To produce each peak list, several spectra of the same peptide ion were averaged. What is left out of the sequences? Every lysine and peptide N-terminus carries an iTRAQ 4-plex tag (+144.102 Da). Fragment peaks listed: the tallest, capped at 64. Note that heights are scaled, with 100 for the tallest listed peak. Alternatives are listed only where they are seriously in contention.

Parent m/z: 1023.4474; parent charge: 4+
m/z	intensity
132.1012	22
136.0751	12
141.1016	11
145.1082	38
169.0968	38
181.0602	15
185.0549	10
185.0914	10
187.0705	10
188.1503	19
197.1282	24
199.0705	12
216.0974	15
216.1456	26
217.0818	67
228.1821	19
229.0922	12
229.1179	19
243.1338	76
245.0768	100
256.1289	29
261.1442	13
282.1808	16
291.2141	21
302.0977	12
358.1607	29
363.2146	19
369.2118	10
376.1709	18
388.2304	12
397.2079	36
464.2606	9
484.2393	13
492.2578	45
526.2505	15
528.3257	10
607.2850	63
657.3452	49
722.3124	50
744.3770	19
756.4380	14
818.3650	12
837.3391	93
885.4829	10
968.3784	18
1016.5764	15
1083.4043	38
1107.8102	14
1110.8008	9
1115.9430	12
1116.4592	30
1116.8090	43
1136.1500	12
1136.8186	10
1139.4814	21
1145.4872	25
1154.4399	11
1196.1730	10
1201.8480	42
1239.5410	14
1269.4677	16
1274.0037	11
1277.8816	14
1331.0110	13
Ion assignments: 132.1012 -> y1 +L, 261.1442 -> y2 +E, 376.1709 -> y3 +D, 657.3452 -> y6 +PAI, 744.3770 -> y7 +S, 1016.5764 -> y8 +K, 216.1456 -> b1 +A, 363.2146 -> b2 +F, 492.2578 -> b3 +E, 607.2850 -> b4 +D, 722.3124 -> b5 +D, 837.3391 -> b6 +D, 968.3784 -> b7 +M, 1083.4043 -> b8 +D, 1154.4399 -> b9 +A, 1269.4677 -> b10 +D, 1115.9430 -> b17²⁺, 1331.0110 -> b21²⁺, 1116.4592 -> b26³⁺, 1145.4872 -> b27³⁺ +S, 243.1338 -> y2-H2O, 358.1607 -> y3-H2O, 188.1503 -> a1, 464.2606 -> a3, 141.1016 -> int PA-CO, 169.0968 -> int PA, 185.0914 -> int SP, 187.0705 -> int DA, 216.0974 -> int NT, 217.0818 -> int ED-CO, 229.1179 -> int ID, 245.0768 -> int ED, 256.1289 -> int SPA, 282.1808 -> int PAI, 302.0977 -> int DAD, 369.2118 -> int SPAI, 388.2304 -> int DK, 397.2079 -> int PAID, 526.2505 -> int PAIDE, 528.3257 -> int KSPA, 145.1082 -> whole tag, 1116.8090 -> b26³⁺ M+1
Putative IDs:
1. AFEDDDMDADNTEDDKDEADDASQQKSPAIDEL	confident, 99%
Modifications: only the fixed ones; Elemental formula: C158[13C]9H256N41[15N]3O73S; Monoisotopic mass: 4089.7606 Da; Bonds covered: 18 of 32; Protein: Endoplasmic reticulum-resident calcium binding protein (ERC, Q8IIR7); Taxon: Plasmodium falciparum; Order not fixed by the main ion series: N11-D17, E18-D21, A22-Q25, P28-I30

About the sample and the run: The biological source of the sample is Plasmodium falciparum. Fragment ions were generated by HCD.